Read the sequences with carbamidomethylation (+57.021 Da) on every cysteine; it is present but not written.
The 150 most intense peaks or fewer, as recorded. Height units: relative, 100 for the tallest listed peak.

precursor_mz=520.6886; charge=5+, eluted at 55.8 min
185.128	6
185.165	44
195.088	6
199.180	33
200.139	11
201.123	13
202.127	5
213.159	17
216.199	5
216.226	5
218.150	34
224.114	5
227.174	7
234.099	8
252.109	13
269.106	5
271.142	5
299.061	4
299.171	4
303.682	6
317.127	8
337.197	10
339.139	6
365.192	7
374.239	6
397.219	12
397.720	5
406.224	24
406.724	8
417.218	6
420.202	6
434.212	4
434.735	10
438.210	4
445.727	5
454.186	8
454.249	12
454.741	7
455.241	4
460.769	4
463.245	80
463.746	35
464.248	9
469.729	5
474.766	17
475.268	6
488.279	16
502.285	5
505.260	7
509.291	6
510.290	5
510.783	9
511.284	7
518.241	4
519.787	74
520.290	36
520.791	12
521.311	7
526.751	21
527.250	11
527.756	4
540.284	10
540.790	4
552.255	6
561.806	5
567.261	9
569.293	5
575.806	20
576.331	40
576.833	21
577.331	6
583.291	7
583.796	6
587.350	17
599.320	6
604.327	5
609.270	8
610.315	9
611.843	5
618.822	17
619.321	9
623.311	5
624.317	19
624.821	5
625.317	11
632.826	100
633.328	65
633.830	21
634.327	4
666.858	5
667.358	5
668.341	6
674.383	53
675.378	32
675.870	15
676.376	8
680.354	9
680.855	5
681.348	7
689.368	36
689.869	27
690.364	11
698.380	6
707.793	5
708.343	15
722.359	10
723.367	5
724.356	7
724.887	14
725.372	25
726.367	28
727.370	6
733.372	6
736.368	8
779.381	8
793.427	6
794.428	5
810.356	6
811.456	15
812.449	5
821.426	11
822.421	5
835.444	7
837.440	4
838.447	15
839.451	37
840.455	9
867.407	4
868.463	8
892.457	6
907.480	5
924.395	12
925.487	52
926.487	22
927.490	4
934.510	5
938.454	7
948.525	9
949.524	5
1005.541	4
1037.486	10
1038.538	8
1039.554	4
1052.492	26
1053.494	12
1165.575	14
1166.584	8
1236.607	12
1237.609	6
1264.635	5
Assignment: IVKDNQIHMANLAIIGGHSVNGVAK
Posterior probability: 0.99
Alternative assignments: none
Modified residues: none
Mass error: +0.1 ppm
Matched intensity: 55%
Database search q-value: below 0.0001
Labelled peaks:
internal LA	185.128
a2	185.165
internal GH	195.088
internal II-CO	199.180
y2-H2O	200.139
y2-NH3	201.123
y2-NH3 isotope	202.127
b2	213.159
y2	218.150
internal II	227.174
internal GGH	252.109
internal HM	269.106
internal VNG	271.142
internal ANL	299.171
internal MAN	317.127
internal GGHS	339.139
internal IGGH	365.192
y4	374.239
y8-H2O^2+	397.219
y8-H2O^2+ isotope	397.720
y8^2+	406.224
y8^2+ isotope	406.724
y9^2+	434.735
internal HSVN	438.210
internal HMAN	454.186
y10^2+	463.245
y10^2+ isotope	463.746
y10^2+ 2nd isotope	464.248
b8^2+	474.766
b8^2+ isotope	475.268
y5	488.279
y11-H2O^2+	510.783
y11-H2O^2+ isotope	511.284
b9^2+	540.284
b9^2+ isotope	540.790
b10^2+	575.806
y12^2+	576.331
y12^2+ isotope	576.833
y12^2+ 2nd isotope	577.331
y6	587.350
y13^2+	611.843
b11-NH3^2+	624.317
b11-NH3^2+ isotope	624.821
b11^2+	632.826
b11^2+ isotope	633.328
b11^2+ 2nd isotope	633.830
b11^2+ 3rd isotope	634.327
y7	674.383
b6-NH3	681.348
b12^2+	689.368
b12^2+ isotope	689.869
b6	698.380
b13^2+	724.887
y8-H2O	793.427
y8-H2O isotope	794.428
y9	868.463
y10-H2O	907.480
y10	925.487
y10 isotope	926.487
y10 2nd isotope	927.490
b8	948.525
b8 isotope	949.524
b11	1264.635

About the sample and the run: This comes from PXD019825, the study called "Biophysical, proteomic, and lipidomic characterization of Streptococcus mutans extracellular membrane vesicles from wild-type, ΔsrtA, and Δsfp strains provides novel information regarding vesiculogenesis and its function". Organism of origin: Streptococcus mutans serotype C. Recorded for this sample: material: cytoplasmic membrane; medium: Terleckyj defined medium; genotype: wild type. The protease used was trypsin. For these measurements the instrument was Q Exactive HF.